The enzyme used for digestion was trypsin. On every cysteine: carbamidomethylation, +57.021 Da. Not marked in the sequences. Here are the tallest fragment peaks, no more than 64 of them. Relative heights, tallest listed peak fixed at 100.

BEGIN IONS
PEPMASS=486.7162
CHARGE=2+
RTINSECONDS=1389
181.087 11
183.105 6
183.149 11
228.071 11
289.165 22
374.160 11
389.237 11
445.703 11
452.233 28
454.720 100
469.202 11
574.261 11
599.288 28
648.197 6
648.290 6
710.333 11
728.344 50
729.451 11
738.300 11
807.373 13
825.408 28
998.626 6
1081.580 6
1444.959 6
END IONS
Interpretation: M(+15.99)PEFYNR
Posterior probability: 99%
Modified residues: oxidation on M1 | Molecular formula: C43H61N11O13S | Monoisotopic mass: 971.4171 Da | Share of listed intensity explained: 66% | Observed mass: 971.418 Da | Residues whose order the peaks leave open: N6-R7
Explained peaks: y2 (289.165); y3 (452.233); p-CH4SO(2+) (454.720); y4 (599.288); y5-H2O (710.333); y5 (728.344); y6-H2O (807.373); y6 (825.408)